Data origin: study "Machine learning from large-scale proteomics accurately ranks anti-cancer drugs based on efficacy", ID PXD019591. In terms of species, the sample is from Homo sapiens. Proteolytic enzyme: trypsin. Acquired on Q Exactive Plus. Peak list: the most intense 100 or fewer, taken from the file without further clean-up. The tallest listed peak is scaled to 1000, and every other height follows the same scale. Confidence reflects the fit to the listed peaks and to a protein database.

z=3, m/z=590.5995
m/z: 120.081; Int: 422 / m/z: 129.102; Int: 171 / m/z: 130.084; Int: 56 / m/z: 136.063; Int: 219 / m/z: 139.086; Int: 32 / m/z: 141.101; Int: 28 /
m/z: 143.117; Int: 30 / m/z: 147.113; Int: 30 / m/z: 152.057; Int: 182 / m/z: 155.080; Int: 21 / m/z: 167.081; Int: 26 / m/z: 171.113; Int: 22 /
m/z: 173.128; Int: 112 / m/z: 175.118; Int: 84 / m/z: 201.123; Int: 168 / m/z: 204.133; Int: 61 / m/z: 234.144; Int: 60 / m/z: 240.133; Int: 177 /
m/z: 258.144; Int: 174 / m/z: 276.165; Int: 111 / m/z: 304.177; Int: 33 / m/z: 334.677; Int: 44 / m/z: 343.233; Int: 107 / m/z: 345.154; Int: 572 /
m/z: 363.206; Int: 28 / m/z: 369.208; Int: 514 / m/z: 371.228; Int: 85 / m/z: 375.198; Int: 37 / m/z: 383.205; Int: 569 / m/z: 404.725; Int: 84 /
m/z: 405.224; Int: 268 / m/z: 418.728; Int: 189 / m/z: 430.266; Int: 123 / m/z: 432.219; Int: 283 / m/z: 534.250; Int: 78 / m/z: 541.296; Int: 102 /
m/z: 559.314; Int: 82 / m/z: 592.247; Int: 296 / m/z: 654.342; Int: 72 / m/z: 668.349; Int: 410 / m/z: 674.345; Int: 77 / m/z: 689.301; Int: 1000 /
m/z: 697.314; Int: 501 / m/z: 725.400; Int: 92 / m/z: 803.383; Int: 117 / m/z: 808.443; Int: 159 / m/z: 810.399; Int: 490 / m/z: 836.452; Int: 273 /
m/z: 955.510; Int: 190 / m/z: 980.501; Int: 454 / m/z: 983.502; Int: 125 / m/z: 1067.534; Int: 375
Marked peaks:
- 689.301: y8
- 345.154: y8++
- 383.205: b7-H3PO4++
- 120.081: Imm-F
- 668.349: b6-H3PO4
- 592.247: y7
- 432.219: y6
- 405.224: b3
- 418.728: b8-H3PO4++
- 129.102: y1-H2O
- 983.502: b9-H3PO4
- 204.133: y2
- 130.084: y1-NH3
- 334.677: b6-H3PO4++
- 375.198: y5
- 304.177: b2
- 147.113: y1
Possible peptides: {"RFTPPS(ph)PAFPC(cam)GGGGGK": 0.99}
Theoretical neutral mass: 1768.7756 Da
Mass error: +0.6 ppm
Explained intensity: 46%
Cleavages seen: 8 of 16
From protein: Runt-related transcription factor 3 (RUNX3, Q13761)
Position in protein: 12-28
Taxon: Homo sapiens
Neutral mass: 1768.777 Da
Order not fixed by the main ion series: R1-F2, P4-F9